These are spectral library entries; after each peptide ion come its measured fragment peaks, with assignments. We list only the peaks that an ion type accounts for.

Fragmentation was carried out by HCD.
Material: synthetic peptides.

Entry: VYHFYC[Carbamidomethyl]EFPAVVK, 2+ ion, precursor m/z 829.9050
110.071: 95% "immonium H" / 120.081: 31% "immonium F"
129.102: 24% "y1-H2O" / 130.086: 23% "y1-NH3"
133.043: 6% "immonium C(cam)" / 136.076: 23% "immonium Y"
141.102: 6% "internal PA-CO" / 147.113: 41% "y1"
169.097: 28% "internal PA" / 228.170: 6% "y2-H2O"
235.144: 11% "a2" / 246.181: 37% "y2"
257.140: 29% "internal HF-CO" / 268.166: 37% "internal PAV"
285.134: 32% "internal HF" / 290.080: 13% "internal C[Carbamidomethyl]E"
301.129: 22% "internal YH" / 311.140: 5% "internal FY"
316.166: 7% "internal FPA" / 324.101: 10% "internal YC[Carbamidomethyl]"
345.250: 10% "y3" / 367.234: 14% "internal PAVV"
382.188: 23% "b3-H2O" / 400.198: 100% "b3"
415.231: 5% "internal FPAV" / 437.149: 18% "internal C[Carbamidomethyl]EF"
448.198: 19% "internal YHF" / 453.145: 15% "internal YC[Carbamidomethyl]E"
471.171: 8% "internal FYC[Carbamidomethyl]" / 513.339: 49% "y5"
519.271: 10% "a4" / 547.266: 23% "b4"
600.212: 16% "internal FYC[Carbamidomethyl]E" / 660.408: 12% "y6"
682.336: 6% "a5" / 710.332: 12% "b5"
870.361: 13% "b6" / 949.479: 9% "y8"
999.404: 33% "b7" / 1112.541: 15% "y9"
1146.474: 33% "b8" / 1259.616: 12% "y10"
1314.566: 9% "b10"
Match confidence: 0.99

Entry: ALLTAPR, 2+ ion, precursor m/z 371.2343
112.087: 3% "immonium R-NH3" / 129.113: 1% "immonium R"
141.102: 2% "internal AP-CO" / 145.097: 2% "internal TA-CO"
157.133: 100% "a2" / 158.093: 8% "y1-NH3"
169.097: 2% "internal AP" / 173.092: 3% "internal TA"
175.119: 24% "y1" / 185.128: 24% "b2"
187.145: 7% "internal LT-CO" / 197.128: 10% "internal LT-H2O"
199.180: 6% "internal LL-CO" / 215.139: 3% "internal LT"
227.175: 3% "internal LL" / 254.162: 2% "y2-H2O"
255.145: 80% "y2-NH3" / 270.168: 1% "y5-H2O^2"
272.171: 22% "y2" / 326.182: 12% "y3-NH3"
343.209: 22% "y3" / 426.247: 3% "y4-H2O"
444.256: 73% "y4" / 539.330: 12% "y5-H2O"
557.340: 62% "y5" / 670.422: 2% "y6"
Match confidence: 0.99